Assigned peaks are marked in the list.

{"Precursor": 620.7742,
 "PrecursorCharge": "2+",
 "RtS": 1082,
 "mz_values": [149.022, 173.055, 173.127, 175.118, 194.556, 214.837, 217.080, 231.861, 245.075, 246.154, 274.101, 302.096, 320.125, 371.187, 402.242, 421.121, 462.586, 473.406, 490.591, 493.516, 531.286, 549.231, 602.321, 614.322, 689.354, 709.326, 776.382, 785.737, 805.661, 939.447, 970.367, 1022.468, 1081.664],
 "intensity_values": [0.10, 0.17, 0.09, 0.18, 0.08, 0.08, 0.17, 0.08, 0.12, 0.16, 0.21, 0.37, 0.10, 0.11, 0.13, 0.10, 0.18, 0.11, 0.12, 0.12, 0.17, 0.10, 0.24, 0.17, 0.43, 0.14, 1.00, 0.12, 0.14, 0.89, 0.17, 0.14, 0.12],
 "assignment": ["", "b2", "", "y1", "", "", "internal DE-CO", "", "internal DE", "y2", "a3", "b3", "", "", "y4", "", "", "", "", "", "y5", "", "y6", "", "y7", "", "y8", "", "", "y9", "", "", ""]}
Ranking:
- GDEYSSAEGVAR	99%
Matched intensity: 64% | Backbone bonds with an ion: 9 of 11 | Observed mass: 1239.534 Da

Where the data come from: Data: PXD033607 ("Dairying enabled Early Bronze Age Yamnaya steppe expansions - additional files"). Protease: trypsin. Instrument: Q Exactive HF; fragmentation: HCD.